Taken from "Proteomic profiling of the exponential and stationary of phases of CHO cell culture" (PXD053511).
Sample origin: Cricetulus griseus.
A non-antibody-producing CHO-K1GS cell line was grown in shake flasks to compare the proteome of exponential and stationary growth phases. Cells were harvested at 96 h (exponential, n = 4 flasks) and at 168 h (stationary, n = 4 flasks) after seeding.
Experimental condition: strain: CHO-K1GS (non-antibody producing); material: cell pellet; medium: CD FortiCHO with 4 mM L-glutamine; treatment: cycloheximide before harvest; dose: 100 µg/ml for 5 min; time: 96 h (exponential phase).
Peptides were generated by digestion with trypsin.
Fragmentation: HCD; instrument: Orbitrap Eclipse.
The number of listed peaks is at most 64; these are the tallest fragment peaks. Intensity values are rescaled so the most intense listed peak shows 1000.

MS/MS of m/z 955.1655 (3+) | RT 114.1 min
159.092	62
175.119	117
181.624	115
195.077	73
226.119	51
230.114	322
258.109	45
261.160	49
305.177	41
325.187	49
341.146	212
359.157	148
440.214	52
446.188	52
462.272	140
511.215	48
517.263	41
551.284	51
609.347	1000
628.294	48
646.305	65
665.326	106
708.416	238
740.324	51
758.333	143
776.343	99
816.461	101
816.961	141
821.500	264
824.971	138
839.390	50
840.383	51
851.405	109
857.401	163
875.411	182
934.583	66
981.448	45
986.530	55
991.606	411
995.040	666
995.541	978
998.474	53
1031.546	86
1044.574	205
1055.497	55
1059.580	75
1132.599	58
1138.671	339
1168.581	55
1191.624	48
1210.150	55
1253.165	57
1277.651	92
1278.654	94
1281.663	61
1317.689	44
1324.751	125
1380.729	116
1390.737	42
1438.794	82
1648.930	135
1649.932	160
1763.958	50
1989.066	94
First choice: TQESGSSVVPQDPLNWFGILVPHSLR
How sure: confident, 99%
Mods: none; Chemical formula: C129H199N35O39; Share of listed intensity explained: 80%; Cleavages seen: 16 of 25; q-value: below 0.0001; Source protein: Vacuolar ATPase assembly protein VMA22 (Ccdc115, G3HXE0); Location: 110-135; Taxon: Cricetulus griseus; Stretches of unproven order: T1-Q2, G5-V8, P10-Q11, P13-L14, P22-L25
Annotated peaks: 175.119 (y1 +R), 609.347 (y5), 305.177 (y5++), 708.416 (y6 +V), 821.500 (y7 +L), 934.583 (y8 +I), 991.606 (y9 +G), 1138.671 (y10 +F), 1324.751 (y11 +W), 1438.794 (y12 +N), 1648.930 (y14 +PL), 824.971 (y14++), 1763.958 (y15 +D), 1989.066 (y17 +PQ), 995.040 (y17++), 1044.574 (y18++ +V), 1253.165 (y23++), 1317.689 (y24++ +E), 230.114 (b2 +TQ), 359.157 (b3 +E), 446.188 (b4 +S), 776.343 (b8), 875.411 (b9 +V), 816.461 (y14-NH3++), 986.530 (y17-NH3++), 341.146 (b3-H2O), 758.333 (b8-H2O), 857.401 (b9-H2O), 226.119 (internal PQ), 258.109 (internal QE), 325.187 (internal VPQ), 440.214 (internal VPQD), 551.284 (internal PQDPL), 665.326 (internal PQDPLN), 159.092 (imm(W)), 816.961 (y14-NH3++ iso1), 995.541 (y17++ iso1), 1649.932 (y14 iso1)